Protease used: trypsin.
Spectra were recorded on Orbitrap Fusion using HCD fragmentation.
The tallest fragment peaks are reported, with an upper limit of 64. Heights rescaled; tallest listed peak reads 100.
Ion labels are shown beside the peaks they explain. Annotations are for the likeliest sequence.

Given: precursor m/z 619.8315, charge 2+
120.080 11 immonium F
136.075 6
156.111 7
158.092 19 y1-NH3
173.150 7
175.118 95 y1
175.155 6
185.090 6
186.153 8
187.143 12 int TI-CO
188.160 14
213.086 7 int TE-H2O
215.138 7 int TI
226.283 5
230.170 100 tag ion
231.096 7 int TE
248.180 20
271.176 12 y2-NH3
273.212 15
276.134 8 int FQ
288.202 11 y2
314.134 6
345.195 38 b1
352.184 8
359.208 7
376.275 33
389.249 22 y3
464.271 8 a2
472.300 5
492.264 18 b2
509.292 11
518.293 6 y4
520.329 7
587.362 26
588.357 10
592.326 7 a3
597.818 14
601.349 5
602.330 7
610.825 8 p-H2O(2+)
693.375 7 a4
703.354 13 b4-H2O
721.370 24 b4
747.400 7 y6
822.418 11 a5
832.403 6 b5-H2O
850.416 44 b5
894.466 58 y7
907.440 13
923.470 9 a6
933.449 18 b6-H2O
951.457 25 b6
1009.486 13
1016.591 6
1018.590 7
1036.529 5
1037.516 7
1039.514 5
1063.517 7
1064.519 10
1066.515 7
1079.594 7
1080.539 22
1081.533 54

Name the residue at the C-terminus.
Residue: arginine (R).

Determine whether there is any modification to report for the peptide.
Modified: yes (a TMT 6/10/11-plex tag on the N-terminus).

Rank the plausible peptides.
(+229.16)-DFQTETIR (almost certain)

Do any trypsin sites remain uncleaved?
None.

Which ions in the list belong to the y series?
y1, y2, y3, y4, y6 and y7.

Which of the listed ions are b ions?
b1, b2, b4, b5 and b6.

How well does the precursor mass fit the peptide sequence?
Using the theoretical m/z of 619.8326, one obtains an error of -1.7 ppm.